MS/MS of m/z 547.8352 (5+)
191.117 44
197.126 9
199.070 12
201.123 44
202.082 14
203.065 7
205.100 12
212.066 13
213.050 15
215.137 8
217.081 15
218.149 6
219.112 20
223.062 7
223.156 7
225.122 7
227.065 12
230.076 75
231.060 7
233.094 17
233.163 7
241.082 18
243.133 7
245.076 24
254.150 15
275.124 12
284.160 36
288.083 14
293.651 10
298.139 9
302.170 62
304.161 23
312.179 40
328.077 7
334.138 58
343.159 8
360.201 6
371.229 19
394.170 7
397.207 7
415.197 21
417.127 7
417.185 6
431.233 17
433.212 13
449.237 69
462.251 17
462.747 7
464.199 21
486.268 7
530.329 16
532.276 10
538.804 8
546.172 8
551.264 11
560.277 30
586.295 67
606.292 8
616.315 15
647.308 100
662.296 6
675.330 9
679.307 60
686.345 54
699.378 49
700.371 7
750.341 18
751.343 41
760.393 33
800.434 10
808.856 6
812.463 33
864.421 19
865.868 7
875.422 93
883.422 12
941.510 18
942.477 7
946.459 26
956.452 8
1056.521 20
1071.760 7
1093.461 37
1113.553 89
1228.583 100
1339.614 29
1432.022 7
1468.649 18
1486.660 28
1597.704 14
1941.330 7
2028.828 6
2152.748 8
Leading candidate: SLTMVEDNDDEEEDGDELLHHHR (prob. 0.99)
Modified residues: none
Elemental formula: C110H167N33O47S
Theoretical neutral mass: 2734.1413 Da
Error: -0.6 ppm
Matched intensity: 53%
Cleavages seen: 16 of 22
Residues the ladder does not order: S1-L2, E6-D9, D10-E11, H22-R23
What each peak is:
  197.13 internal-LT-18
  201.12 b2
  202.08 internal-DN-28
  203.07 internal-DD-28
  205.10 internal-TM-28
  215.14 internal-LT
  217.08 internal-ED-28
  225.12 y3^2+
  227.07 internal-ED-18
  230.08 internal-DN
  231.06 internal-DD
  233.09 internal-TM
  243.13 internal-EL
  245.08 internal-ED
  275.12 internal-HH
  284.16 b3-18
  288.08 internal-DGD
  293.65 y4^2+
  302.17 b3
  312.18 y2
  415.20 b4-18
  417.13 internal-EDGD
  433.21 b4
  449.24 y3
  462.25 y7-18^2+
  462.75 y7-17^2+
  532.28 b5
  586.30 y4
  679.31 y11^2+
  699.38 y5
  812.46 y6
  865.87 y14^2+
  941.51 y7
  1056.52 y8
  1113.55 y9
  1228.58 y10
  1339.61 y11-18
  1468.65 y12-18
  1486.66 y12
  1597.70 y13-18

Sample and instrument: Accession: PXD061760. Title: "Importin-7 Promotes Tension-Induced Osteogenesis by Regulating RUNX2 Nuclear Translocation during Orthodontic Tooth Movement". Sample species: Rattus norvegicus. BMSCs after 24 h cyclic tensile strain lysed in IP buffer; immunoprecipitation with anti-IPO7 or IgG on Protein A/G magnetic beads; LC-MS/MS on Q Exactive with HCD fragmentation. The sample: material: bone marrow mesenchymal stem cells (lysate); pull-down: anti-IPO7 antibody; extract: immunoprecipitate. Proteins were cut into peptides with trypsin. The data come from Q Exactive. These are deconvoluted peaks, so an ion of higher charge, the precursor included, can appear at its 1+ m/z.